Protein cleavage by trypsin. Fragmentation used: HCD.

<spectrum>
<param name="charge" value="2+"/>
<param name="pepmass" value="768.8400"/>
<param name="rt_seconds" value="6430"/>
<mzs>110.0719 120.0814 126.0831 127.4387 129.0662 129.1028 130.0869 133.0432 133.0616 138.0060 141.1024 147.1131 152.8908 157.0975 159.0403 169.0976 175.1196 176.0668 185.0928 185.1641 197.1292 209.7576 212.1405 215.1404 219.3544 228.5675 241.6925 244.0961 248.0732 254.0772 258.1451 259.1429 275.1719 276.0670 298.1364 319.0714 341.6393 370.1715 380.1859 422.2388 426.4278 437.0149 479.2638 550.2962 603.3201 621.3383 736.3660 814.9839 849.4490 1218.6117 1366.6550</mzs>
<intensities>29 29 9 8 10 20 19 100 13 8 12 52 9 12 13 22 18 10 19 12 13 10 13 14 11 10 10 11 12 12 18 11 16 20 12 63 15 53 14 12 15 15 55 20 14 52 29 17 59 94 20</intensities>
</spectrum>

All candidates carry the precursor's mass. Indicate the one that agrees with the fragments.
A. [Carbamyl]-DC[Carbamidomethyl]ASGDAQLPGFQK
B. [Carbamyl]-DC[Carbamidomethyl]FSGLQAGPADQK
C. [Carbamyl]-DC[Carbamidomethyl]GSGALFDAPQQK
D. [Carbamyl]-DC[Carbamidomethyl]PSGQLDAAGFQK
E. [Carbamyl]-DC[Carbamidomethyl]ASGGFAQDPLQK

[Carbamyl]-DC[Carbamidomethyl]PSGQLDAAGFQK (D).

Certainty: high
Identified fragments: 147.1131 is y1, 275.1719 is y2, 422.2388 is y3, 479.2638 is y4, 550.2962 is y5, 621.3383 is y6, 736.3660 is y7, 849.4490 is y8, 1218.6117 is y12, 159.0403 is b1, 319.0714 is b2, 129.1028 is y1-18, 130.0869 is y1-17, 258.1451 is y2-17, 129.0662 is int AG, 157.0975 is int PS-28, 185.0928 is int PS, 370.1715 is int PSGQ, 120.0814 is Imm-F, 133.0432 is Imm-C(cam)